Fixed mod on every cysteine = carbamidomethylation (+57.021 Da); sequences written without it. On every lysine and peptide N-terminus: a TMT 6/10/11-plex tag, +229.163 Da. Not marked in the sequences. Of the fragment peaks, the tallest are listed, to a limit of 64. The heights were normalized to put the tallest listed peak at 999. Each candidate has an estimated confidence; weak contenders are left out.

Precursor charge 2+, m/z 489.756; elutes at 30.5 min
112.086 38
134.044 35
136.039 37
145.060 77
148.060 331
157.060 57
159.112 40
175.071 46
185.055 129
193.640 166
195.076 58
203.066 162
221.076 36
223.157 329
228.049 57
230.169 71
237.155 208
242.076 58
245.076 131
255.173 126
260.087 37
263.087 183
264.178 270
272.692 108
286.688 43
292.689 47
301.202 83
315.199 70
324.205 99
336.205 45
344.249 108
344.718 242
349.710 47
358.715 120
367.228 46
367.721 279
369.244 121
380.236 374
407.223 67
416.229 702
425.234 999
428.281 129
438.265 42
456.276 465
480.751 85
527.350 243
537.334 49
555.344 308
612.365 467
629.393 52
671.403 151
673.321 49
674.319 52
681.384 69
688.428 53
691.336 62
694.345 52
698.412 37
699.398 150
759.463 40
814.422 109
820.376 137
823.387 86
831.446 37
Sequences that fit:
- RSVGSDE, 75%
Neutral mass: 977.497 Da
Annotation: 148.060 [y1], 263.087 [y2], 629.393 [b4], 315.199 [b4++], 358.715 [b5++], 831.446 [b6], 416.229 [b6++], 245.076 [y2-H2O], 456.276 [b2-NH3], 555.344 [b3-NH3], 612.365 [b4-NH3], 698.412 [b5-H2O], 699.398 [b5-NH3], 349.710 [b5-H2O++], 814.422 [b6-NH3], 407.223 [b6-H2O++], 480.751 [prec-H2O++], 242.076 [int. GSD-H2O], 260.087 [int. GSD], 112.086 [imm R-NH3], 230.169 [tag ion]

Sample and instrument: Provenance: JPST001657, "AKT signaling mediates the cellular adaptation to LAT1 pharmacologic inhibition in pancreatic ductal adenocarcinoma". Source species: Homo sapiens. Sample details: strain: MIA PaCa-2; material: cells. Protein cleavage by trypsin. MS/MS acquired on Q Exactive.